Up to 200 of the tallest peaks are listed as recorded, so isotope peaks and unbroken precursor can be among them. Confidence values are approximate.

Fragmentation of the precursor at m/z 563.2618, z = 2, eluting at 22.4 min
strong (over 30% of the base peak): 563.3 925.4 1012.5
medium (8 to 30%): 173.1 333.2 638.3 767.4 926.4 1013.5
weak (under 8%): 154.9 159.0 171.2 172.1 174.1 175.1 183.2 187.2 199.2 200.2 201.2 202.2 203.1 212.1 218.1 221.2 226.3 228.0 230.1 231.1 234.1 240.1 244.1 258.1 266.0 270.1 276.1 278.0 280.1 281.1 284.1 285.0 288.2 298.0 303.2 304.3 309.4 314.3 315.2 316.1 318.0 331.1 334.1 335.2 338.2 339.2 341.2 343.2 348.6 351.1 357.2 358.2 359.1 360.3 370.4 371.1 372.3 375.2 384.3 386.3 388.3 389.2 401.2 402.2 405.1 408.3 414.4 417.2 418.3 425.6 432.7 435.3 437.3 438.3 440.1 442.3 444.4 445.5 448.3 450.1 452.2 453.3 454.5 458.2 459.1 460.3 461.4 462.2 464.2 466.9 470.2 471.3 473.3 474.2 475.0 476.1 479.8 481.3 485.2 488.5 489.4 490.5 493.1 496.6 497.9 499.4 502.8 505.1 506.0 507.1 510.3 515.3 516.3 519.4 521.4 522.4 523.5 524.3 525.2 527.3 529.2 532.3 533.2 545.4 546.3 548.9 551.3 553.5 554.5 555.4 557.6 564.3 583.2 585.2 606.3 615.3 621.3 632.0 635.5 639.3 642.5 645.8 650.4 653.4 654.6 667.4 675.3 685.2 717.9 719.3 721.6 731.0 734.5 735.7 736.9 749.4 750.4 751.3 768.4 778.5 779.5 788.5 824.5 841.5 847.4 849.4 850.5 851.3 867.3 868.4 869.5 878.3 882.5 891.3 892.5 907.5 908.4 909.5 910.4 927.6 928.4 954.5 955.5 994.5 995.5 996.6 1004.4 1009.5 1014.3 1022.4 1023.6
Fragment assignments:
1012.5	y9
925.4	y8
1013.5	y9 isotope
926.4	y8 isotope
638.3	y5
767.4	y6
173.1	a2
497.9	y9-H2O++
868.4	y7
201.2	b2
524.3	y4
995.5	y9-NH3
994.5	y9-H2O
338.2	y2
639.3	y5 isotope
554.5	prec-H2O++
375.2	y6-H2O++
768.4	y6 isotope
175.1	y1
908.4	y8-NH3
869.5	y7 isotope
621.3	y5-NH3
525.2	y4 isotope
750.4	y6-NH3
749.4	y6-H2O
996.6	y9-NH3 isotope
183.2	b2-H2O
788.5	b8
909.5	y8-NH3 isotope
Possible identities:
* ISGTENGEYR (prob. 0.99)
PTMs: none
Formula: C46H72N14O19
Precursor mass error: -0.7 ppm
Bond coverage: 8 of 9
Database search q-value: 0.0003
Neutral mass: 1124.509 Da

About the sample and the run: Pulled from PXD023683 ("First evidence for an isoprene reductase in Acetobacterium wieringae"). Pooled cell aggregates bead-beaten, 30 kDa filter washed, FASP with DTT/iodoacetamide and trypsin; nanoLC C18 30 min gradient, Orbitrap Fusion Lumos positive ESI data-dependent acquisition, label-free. Experimental condition: organism: enrichment culture (Acetobacterium wieringae and Comamonas sp.); material: cells; medium: H2/bicarbonate minimal medium; treatment: isoprene; time: 10 days. The proteins had been digested by trypsin. Fragmentation: HCD; instrument: Orbitrap Fusion Lumos. The fragment scans are low resolution (about ±0.5 m/z).